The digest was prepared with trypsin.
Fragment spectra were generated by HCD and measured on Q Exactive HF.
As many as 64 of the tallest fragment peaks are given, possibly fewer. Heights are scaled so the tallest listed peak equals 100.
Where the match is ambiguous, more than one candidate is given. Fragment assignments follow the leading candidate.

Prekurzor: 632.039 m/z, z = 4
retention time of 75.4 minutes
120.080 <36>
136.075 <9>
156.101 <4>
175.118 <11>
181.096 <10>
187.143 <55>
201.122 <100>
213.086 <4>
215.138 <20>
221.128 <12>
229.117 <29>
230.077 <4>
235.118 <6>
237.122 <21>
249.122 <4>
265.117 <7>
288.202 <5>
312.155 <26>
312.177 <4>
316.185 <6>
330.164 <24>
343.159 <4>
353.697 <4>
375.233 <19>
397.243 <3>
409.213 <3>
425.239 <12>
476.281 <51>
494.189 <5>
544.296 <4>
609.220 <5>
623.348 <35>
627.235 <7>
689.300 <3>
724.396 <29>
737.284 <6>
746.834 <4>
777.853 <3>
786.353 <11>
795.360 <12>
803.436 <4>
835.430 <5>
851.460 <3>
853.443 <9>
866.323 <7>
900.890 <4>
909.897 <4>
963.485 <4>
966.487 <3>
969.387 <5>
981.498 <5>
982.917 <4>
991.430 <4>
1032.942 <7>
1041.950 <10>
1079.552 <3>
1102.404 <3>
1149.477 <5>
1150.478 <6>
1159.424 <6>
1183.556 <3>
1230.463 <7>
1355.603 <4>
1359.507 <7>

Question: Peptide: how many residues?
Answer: The peptide is 23 residues long.

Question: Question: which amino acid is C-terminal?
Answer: Arginine (R).

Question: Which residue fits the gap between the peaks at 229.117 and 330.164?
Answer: They sit 101.047 apart, and that matches threonine (T) (residue mass 101.048).

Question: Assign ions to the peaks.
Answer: 175.118 -> y1, 288.202 -> y2, 375.233 -> y3, 476.281 -> y4, 623.348 -> y5, 312.177 -> y5++, 724.396 -> y6, 853.443 -> y7, 981.498 -> y9, 1183.556 -> y11, 1355.603 -> y13, 746.834 -> y14++, 795.360 -> y15++, 909.897 -> y17++, 991.430 -> y18++, 1041.950 -> y19++, 229.117 -> b2, 330.164 -> b3, 544.296 -> b5, 353.697 -> y6-H2O++, 835.430 -> y7-H2O, 963.485 -> y9-H2O, 786.353 -> y15-H2O++, 900.890 -> y17-H2O++, 982.917 -> y18-NH3++, 1032.942 -> y19-H2O++, 312.155 -> b3-H2O, 425.239 -> b4-H2O, 201.122 -> a2, 187.143 -> IT-CO internal, 213.086 -> DP internal, 215.138 -> IT internal, 221.128 -> TF-CO internal, 230.077 -> ND internal, 235.118 -> PH internal, 237.122 -> TY-CO internal, 249.122 -> TF internal, 265.117 -> TY internal, 316.185 -> TIT internal, 494.189 -> TYND internal, 609.220 -> PHGDSN(deam) internal, 120.080 -> immonium F, 136.075 -> immonium Y

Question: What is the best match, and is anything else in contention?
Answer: DITITYNDPHGDSN(deam)GAETFTSIR
Estimated confidence: 95%